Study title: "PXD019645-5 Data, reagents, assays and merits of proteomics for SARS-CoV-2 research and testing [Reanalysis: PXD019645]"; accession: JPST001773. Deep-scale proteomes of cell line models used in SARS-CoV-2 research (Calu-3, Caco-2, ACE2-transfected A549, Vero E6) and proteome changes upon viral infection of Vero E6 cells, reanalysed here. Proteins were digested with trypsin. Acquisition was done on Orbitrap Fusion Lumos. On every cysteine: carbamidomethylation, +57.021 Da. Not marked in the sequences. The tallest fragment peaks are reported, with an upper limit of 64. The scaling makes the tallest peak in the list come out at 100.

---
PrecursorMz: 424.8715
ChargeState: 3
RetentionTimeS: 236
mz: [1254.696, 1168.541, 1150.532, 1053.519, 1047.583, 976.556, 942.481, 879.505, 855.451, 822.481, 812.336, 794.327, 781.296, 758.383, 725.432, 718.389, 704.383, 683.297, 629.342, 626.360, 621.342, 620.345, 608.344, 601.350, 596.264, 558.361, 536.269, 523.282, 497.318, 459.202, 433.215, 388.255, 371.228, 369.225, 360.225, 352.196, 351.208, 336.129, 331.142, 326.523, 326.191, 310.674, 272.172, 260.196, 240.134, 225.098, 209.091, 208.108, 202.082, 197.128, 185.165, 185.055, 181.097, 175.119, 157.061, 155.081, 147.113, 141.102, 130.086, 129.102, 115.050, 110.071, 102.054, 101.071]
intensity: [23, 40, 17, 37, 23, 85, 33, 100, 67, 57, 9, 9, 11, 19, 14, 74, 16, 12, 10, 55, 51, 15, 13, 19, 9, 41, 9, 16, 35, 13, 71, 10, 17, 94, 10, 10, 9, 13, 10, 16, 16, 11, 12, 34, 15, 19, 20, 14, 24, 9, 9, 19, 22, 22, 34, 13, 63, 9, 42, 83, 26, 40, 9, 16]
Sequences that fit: {"SNEGHCSLQIK": "98%"}
Calculated monoisotopic mass: 1271.5928 Da
Neutral mass: 1271.593 Da
Residues the ladder does not order: S1-N2, G4-L8
Matched peaks: 101.071 (immonium Q), 102.054 (immonium E), 110.071 (immonium H), 129.102 (y1-H2O), 130.086 (y1-NH3), 147.113 (y1), 185.055 (b2-NH3), 202.082 (b2), 260.196 (y2), 371.228 (y3-NH3), 388.255 (y3), 536.269 (y9++), 942.481 (y8), 1053.519 (y9-H2O), 1168.541 (y10-NH3)